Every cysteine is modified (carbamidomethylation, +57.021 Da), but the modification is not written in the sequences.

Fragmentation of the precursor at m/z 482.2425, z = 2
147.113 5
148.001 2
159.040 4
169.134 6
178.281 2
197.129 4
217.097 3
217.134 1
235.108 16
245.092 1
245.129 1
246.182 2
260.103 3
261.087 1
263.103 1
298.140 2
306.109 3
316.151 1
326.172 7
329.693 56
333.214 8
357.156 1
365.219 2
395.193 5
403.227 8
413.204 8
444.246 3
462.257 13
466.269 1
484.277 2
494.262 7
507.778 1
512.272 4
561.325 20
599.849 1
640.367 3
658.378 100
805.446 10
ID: [Carbamyl]-DFPVESVK (confidence 90%)
Formula: C43H66N10O15 | Intensity explained: 84% | Backbone bonds with an ion: 7 of 7 | Source protein: Pinin (PNN, Q9H307) | Position in protein: 529-536
Ions assigned: 658.38 -> y6, 329.69 -> y6^2, 561.33 -> y5, 462.26 -> y4, 805.45 -> y7, 413.20 -> int PVES, 403.23 -> y7^2, 333.21 -> y3, 326.17 -> int PVE, 169.13 -> int PV-CO, 147.11 -> y1, 197.13 -> int PV, 159.04 -> b1, 512.27 -> int PVESV, 444.25 -> y4-H2O, 306.11 -> b2, 640.37 -> y6-H2O, 246.18 -> y2, 298.14 -> int VES-H2O, 217.13 -> int FP-CO, 316.15 -> int VES, 245.13 -> int FP

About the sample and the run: Species listed for the study: Homo sapiens and Mus musculus. Experimental condition: genotype: JMJD5 wild type. Digestion protease: trypsin. Instrument and fragmentation method: Orbitrap Fusion Lumos, HCD.